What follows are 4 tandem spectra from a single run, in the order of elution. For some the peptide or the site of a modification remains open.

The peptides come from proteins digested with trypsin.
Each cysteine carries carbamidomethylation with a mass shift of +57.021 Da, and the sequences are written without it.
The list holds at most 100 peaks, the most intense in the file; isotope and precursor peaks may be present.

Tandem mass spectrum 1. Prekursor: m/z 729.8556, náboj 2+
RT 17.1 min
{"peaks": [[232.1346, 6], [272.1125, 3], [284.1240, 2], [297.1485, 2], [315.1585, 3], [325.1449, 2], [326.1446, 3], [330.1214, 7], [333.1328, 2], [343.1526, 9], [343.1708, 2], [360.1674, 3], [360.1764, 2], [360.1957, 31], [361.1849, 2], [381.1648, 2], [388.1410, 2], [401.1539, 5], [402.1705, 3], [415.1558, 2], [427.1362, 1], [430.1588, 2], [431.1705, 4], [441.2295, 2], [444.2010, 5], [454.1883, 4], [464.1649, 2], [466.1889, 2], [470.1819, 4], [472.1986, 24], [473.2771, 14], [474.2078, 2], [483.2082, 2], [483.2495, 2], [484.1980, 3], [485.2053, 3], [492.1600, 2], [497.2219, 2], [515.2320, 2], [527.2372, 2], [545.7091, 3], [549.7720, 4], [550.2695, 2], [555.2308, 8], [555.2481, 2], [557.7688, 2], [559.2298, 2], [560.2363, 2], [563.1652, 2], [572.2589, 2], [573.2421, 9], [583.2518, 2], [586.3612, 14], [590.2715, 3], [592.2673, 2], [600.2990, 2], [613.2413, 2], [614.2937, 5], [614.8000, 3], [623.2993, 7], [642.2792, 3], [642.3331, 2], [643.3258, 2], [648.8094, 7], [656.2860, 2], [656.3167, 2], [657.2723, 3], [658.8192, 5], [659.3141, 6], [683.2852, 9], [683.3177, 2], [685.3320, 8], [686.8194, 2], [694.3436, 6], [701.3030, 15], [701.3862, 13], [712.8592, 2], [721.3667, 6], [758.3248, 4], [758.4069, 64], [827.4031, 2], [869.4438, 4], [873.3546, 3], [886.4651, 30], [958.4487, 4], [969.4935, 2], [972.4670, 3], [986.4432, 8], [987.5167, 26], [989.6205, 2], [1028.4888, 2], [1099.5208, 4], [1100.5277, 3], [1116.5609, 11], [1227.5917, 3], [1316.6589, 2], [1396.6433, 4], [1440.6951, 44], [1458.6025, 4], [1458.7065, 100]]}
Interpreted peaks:
360.1957  y3
473.2771  y4
586.3612  y5
1316.6589  y11
658.8192  y11^2
694.3436  y12^2
873.3546  b8
986.4432  b9
1099.5208  b10
1227.5917  b11
343.1708  y3-17
685.3320  y12-18^2
484.1980  b5-18
613.2413  b6-17
958.4487  a9
1458.7065  precursor
1100.5277  b10+i
Top hit: AAEETQENLIQGR
Est. probability: 0.98
Also possible: none found
PTMs: none; Theoretical neutral mass: 1457.7110 Da; Error: -9.9 ppm; Peptide ends: one end was not made by the enzyme

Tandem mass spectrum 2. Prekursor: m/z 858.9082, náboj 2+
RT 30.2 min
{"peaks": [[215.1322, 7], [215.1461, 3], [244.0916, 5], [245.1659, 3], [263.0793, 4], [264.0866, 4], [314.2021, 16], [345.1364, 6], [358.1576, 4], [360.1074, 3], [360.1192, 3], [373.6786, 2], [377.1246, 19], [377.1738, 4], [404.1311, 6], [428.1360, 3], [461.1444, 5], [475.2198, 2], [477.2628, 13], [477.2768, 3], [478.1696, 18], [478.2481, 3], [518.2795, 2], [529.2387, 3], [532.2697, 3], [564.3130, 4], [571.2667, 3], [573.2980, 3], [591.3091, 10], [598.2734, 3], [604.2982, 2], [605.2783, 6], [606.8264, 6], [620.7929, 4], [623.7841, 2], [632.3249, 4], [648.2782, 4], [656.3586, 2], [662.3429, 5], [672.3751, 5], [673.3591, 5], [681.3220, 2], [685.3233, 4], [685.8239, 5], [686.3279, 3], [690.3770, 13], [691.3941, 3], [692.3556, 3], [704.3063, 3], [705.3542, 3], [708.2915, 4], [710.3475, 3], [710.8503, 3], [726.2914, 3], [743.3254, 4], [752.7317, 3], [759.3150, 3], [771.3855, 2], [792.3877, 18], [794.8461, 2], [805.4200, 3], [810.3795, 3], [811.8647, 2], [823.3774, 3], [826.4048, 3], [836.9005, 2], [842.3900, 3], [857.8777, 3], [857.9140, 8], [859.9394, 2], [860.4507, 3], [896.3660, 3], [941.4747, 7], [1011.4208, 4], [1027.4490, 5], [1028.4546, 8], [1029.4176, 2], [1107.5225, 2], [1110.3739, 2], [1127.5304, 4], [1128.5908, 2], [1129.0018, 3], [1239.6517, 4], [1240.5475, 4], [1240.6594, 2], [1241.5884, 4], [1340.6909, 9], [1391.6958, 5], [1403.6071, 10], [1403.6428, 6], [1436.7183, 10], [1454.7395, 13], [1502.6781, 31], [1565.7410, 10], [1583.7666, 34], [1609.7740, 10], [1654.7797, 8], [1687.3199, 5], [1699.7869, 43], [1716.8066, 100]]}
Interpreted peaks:
377.1246  y3
478.1696  y4
648.2782  y6
1027.4490  y9
1240.5475  y11
1403.6071  y12
1502.6781  y13
314.2021  b3
477.2768  b4
591.3091  b5
690.3770  b6
941.4747  b8
1239.6517  b11
1340.6909  b12
1454.7395  b13
1583.7666  b14
792.3877  b14^2
360.1074  y3-17
461.1444  y4-17
759.3150  y7-17
896.3660  y8-17
743.3254  y13-17^2
573.2980  b5-18
672.3751  b6-18
673.3591  b6-17
662.3429  b12-17^2
1436.7183  b13-18
1565.7410  b14-18
1716.8066  precursor
244.0916  internal NE
345.1364  internal TNE
1240.6594  b11+i
Top hit: TIVYNVNHQGLTNED
Est. probability: 0.99
Also possible: none found
PTMs: none; Theoretical neutral mass: 1715.8115 Da; Error: -5.6 ppm; Peptide ends: one end was not made by the enzyme

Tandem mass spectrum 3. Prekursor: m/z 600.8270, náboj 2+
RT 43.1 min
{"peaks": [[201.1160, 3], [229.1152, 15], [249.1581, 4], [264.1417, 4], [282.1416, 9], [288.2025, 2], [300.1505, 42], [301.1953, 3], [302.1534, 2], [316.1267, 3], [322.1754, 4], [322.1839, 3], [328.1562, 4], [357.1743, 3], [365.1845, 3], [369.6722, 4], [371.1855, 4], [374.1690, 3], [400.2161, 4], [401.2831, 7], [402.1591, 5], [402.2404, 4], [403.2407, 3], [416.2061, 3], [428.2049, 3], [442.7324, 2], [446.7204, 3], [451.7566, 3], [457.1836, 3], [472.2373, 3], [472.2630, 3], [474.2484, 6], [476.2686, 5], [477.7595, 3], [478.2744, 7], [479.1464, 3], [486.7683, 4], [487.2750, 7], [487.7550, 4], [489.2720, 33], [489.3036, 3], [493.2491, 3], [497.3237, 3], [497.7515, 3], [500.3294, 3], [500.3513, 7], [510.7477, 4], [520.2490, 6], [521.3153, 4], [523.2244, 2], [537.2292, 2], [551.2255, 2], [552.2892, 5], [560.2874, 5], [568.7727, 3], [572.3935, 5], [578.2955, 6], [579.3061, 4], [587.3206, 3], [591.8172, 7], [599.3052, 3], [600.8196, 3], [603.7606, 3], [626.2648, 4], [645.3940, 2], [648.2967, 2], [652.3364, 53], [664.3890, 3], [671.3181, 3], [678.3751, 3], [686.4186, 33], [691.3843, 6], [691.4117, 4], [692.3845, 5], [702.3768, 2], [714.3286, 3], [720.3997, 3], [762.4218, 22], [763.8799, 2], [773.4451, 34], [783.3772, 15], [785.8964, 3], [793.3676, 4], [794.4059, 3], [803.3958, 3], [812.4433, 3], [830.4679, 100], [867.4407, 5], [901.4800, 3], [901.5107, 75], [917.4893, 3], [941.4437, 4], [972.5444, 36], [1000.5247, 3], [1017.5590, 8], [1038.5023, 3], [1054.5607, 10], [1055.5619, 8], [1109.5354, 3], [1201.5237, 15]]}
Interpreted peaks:
288.2025  y2
401.2831  y3
500.3513  y4
686.4186  y6
773.4451  y7
830.4679  y8
901.5107  y9
972.5444  y10
486.7683  y10^2
229.1152  b2
300.1505  b3
371.1855  b4
428.2049  b5
812.4433  y8-18
477.7595  y10-18^2
282.1416  b3-18
400.2161  a5
591.8172  precursor-18^2
Top hit: DLAAGSDAVILR
Est. probability: 0.99
Also possible: none found
PTMs: none; Theoretical neutral mass: 1199.6510 Da; Error: -9.6 ppm; Peptide ends: one end was not made by the enzyme

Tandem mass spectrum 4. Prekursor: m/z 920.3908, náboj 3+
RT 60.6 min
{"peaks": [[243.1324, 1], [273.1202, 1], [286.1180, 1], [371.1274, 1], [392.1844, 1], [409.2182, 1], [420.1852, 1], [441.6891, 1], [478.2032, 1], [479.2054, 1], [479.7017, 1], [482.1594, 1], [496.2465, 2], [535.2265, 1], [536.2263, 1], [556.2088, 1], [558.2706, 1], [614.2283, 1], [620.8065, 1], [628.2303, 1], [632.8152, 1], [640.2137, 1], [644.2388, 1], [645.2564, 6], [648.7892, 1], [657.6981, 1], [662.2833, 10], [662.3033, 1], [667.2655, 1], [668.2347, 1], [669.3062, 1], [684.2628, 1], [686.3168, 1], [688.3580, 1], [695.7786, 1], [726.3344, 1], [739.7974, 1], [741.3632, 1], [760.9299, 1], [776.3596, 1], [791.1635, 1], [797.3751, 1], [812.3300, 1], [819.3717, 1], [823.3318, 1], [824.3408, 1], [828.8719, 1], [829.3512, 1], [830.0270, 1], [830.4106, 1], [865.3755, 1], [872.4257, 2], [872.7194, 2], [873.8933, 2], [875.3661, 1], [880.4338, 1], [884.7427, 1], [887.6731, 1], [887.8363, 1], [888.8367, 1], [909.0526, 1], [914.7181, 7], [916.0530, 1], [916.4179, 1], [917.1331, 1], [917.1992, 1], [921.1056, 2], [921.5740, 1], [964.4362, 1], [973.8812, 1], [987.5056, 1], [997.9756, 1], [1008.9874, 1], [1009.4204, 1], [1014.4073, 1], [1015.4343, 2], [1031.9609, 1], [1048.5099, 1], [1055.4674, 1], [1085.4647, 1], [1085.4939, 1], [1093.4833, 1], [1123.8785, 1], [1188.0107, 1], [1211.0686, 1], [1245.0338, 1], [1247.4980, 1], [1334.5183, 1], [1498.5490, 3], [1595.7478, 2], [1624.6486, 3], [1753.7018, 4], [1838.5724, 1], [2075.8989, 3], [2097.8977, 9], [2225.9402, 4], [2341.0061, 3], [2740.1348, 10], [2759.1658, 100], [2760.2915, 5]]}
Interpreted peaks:
409.2182  y3
496.2465  y4
726.3344  y6
797.3751  y7
479.2054  y8^2
1085.4647  y10
812.3300  y15^2
887.8363  y16^2
2097.8977  y19
2225.9402  y20
273.1202  b3
420.1852  b4
662.2833  b6
872.4257  b8
392.1844  y3-17
645.2564  b6-17
914.7181  precursor-17^3
2759.1658  precursor
Top hit: GSQFNQPLLEFSGSCAGCAETSYAR with a sodium ion in place of a proton (+21.982 Da); the site is not settled
Est. probability: 0.40
Also possible: none found